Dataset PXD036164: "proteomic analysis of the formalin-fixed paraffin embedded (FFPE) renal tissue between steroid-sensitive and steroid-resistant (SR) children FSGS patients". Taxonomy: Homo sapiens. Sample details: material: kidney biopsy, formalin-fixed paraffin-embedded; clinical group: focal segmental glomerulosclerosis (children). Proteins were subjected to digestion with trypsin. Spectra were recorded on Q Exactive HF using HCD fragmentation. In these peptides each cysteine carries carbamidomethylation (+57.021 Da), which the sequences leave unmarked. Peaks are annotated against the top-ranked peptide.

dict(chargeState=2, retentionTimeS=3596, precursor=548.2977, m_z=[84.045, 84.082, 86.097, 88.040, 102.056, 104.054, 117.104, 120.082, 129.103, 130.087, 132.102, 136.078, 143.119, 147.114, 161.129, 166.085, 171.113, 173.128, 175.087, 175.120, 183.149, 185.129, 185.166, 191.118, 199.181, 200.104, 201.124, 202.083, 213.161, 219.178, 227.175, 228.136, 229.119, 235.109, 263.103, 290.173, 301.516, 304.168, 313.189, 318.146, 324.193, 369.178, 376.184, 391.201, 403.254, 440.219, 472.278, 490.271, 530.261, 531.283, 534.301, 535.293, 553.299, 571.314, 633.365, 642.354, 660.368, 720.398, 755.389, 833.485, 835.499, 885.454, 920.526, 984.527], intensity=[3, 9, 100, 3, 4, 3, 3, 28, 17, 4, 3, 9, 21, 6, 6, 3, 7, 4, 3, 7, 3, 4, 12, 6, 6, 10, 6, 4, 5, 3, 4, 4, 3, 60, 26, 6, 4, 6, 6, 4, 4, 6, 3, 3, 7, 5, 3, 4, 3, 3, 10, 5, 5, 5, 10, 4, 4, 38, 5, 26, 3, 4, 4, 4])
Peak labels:
| m/z | ion |
|---|---|
| 147.11 | y1 |
| 290.17 | y2 |
| 403.25 | y3 |
| 534.30 | y4 |
| 633.37 | y5 |
| 720.40 | y6 |
| 833.49 | y7 |
| 263.10 | b2 |
| 376.18 | b3 |
| 129.10 | y1-H2O |
| 130.09 | y1-NH3 |
| 88.04 | a1 |
| 235.11 | a2 |
| 173.13 | int LS-CO |
| 201.12 | int LS |
| 84.08 | imm(K-NH3) |
| 86.10 | imm(L/I) |
| 104.05 | imm(M) |
| 120.08 | imm(F) |
Assignment: DFLSVMLE(+14.02)K
How sure: 90%
Formula: C50H82N10O15S
Share of listed intensity explained: 62%
Cleavages seen: 7 of 8
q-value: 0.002
Species: Homo sapiens
Observed mass: 1094.581 Da
Order taken from the database: D1-F2